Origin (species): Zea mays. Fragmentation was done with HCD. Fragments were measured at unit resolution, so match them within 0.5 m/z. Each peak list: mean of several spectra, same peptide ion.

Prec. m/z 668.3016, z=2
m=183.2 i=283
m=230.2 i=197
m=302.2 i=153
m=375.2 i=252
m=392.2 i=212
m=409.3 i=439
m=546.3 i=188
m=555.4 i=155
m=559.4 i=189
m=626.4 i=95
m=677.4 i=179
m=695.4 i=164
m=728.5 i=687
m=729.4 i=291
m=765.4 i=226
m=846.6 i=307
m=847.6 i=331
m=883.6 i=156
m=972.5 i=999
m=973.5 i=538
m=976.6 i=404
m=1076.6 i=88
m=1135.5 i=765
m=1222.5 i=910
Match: ISYDEFATMMK, near certain
Formula: C59H90N12O19S2
Matched intensity: 65%
Bonds covered: 5 of 10
Assigned peaks:
ion	m/z
b2-H2O	183.2
y3-NH3	392.2
y3	409.3
y9-H2O++	559.4
y6	728.5
y6 isotope	729.4
y8	972.5
y8 isotope	973.5
y9	1135.5
y10	1222.5